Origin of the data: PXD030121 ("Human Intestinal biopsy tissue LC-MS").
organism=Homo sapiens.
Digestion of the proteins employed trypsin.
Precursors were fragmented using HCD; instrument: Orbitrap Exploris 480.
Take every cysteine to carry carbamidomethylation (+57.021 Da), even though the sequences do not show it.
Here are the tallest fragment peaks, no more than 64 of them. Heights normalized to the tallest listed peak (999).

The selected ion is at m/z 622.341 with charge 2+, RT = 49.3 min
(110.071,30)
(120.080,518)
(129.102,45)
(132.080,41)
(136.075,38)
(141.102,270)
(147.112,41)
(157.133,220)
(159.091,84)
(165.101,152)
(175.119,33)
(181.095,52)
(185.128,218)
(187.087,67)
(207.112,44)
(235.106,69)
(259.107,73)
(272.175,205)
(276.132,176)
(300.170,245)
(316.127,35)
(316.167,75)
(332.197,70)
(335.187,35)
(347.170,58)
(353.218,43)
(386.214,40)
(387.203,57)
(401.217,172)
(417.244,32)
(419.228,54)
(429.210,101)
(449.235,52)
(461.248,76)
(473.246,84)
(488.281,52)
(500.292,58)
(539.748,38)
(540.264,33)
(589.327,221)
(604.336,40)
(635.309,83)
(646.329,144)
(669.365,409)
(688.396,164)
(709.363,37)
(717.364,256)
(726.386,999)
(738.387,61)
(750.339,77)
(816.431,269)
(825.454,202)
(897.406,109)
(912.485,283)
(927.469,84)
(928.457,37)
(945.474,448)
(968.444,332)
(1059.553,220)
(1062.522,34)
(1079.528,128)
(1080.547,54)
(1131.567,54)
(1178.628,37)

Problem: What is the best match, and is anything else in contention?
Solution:
* AIFSVGPVSPNR, probability 0.99

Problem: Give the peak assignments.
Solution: immonium F at 120.08; a2 at 157.13; y1 at 175.12; b2 at 185.13; FS-CO internal at 207.11; FS internal at 235.11; b3 at 332.20; y6²⁺ at 335.19; VGPV internal at 353.22; y3 at 386.21; b4-H2O at 401.22; b4 at 419.23; y4 at 473.25; y6 at 669.37; y7-NH3 at 709.36; y7 at 726.39; y8 at 825.45; y9 at 912.49; y10 at 1059.55
Probable co-eluting peptide: FQAFDWGSSAK/2 at m/z 622.29, with y1 at 147.11; b2 at 276.13; b3 at 347.17; y5 at 449.24; y6 at 635.31; y7 at 750.34; y8 at 897.41; y9 at 968.44